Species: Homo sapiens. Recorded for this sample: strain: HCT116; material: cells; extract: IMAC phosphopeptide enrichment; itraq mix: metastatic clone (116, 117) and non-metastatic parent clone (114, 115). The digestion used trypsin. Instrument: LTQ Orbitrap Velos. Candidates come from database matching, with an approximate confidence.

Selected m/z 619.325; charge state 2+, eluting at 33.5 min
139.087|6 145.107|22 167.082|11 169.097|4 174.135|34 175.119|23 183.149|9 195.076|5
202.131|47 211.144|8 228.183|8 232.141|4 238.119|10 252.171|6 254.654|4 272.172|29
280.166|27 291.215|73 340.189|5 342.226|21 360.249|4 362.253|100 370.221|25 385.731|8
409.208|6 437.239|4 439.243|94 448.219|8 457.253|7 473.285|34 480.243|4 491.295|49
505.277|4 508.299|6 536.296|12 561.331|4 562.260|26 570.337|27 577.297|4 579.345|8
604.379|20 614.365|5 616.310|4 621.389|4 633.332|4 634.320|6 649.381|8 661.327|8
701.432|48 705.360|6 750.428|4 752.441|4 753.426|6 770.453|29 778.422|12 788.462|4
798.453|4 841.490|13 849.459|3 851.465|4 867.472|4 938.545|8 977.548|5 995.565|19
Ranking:
#1 (+144.10)-GPAS(+79.97)PLEAK(+144.10) | 99%
Mods: an iTRAQ 4-plex tag on the N-terminus, phosphorylation on S4 and an iTRAQ 4-plex tag on K9 | Molecular formula: C46[13C]6H89N12[15N]2O18P | Bond coverage: 7 of 8 | Order not fixed by the main ion series: P2-A3
Fragment annotation: cleaved tag = 145.107, internal-PA = 169.097, a1 = 174.135, internal-PL-CO = 183.149, b1 = 202.131, internal-PL = 211.144, y1 = 291.215, internal-PLE = 340.189, a3 = 342.226, y2 = 362.253, b3 = 370.221, y6-H3PO4^2+ = 385.731, b4-H3PO4 = 439.243, y3-H2O = 473.285, y3 = 491.295, b5-H3PO4 = 536.296, precursor-H3PO4^2+ = 570.337, y4 = 604.379, b6-H3PO4 = 649.381, y5 = 701.432, y6-H3PO4 = 770.453, b7-H3PO4 = 778.422, y7-H3PO4 = 841.490, b8-H3PO4 = 849.459, y8-H3PO4 = 938.545